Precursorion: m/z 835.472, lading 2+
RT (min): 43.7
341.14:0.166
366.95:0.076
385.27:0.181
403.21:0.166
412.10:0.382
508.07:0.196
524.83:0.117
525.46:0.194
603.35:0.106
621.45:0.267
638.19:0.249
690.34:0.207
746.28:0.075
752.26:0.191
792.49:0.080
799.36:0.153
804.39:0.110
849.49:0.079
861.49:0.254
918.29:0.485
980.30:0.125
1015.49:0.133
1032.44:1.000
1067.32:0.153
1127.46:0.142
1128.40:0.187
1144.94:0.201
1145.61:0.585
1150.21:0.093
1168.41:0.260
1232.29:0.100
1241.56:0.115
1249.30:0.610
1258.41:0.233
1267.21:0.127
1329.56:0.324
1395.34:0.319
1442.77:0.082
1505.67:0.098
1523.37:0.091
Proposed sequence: (cam)-LGIAILNGGNSTVQQK (confidence 75%)
What each peak is: {"1032.44": "y10", "1145.61": "y11", "918.29": "y9", "412.10": "b4", "1329.56": "y13", "1395.34": "b14", "1168.41": "b12", "861.49": "y8", "638.19": "b6", "1258.41": "y12", "690.34": "y6", "752.26": "b7", "1128.40": "y11-NH3", "403.21": "y3", "341.14": "b3", "1067.32": "b11", "1127.46": "y11-H2O", "980.30": "b10", "1241.56": "y12-NH3", "804.39": "y7", "603.35": "y5", "1505.67": "b15-H2O", "1442.77": "y14", "792.49": "b8-NH3", "849.49": "b9-NH3"}

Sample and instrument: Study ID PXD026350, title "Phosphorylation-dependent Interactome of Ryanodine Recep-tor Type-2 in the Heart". Sample organism: Mus musculus. Experimental condition: material: heart ventricle lysate. Proteolysis: trypsin. Acquisition details: instrument LTQ Orbitrap Discovery, fragmentation CID. MS2 resolution: low (0.5 m/z tolerance).